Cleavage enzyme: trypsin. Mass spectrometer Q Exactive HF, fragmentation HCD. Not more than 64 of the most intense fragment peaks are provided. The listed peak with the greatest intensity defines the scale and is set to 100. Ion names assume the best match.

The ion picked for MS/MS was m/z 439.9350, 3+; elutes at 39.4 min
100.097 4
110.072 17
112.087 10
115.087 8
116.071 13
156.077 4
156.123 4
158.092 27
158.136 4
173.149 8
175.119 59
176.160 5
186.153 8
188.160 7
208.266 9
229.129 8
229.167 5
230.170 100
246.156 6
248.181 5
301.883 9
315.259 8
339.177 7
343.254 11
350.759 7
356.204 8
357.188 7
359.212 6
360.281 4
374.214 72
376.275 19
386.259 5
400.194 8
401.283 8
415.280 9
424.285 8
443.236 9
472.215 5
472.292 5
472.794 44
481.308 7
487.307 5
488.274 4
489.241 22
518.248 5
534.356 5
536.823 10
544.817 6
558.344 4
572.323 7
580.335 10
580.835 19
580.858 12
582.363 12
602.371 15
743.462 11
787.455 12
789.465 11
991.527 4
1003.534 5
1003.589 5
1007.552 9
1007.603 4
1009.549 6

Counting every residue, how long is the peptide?
Length: 7 residues.

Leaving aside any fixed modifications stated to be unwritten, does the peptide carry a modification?
Yes. On the peptide: a TMT 6/10/11-plex tag on the N-terminus and a TMT 6/10/11-plex tag on K2.

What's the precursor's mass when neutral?
Evaluating 3 × (m/z − 1.00728) gives 1316.783 Da.

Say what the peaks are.
R-NH3 immonium: 112.087
y1-NH3+: 158.092
y1+: 175.119
y2-NH3+: 229.129
intact tag: 230.170
y2+: 246.156
a1+: 315.259
b1+: 343.254
b2++: 350.759
b3++: 415.280
y4-NH3+: 472.215
y6++: 488.274
y4+: 489.241
b5++: 536.823

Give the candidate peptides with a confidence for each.
(+229.16)-LK(+229.16)EENAR
Est. probability: 95%
Competing matches: -

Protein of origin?
Coiled-coil domain-containing protein 89 (Ccdc89, Q9DA73), residues 146 to 152.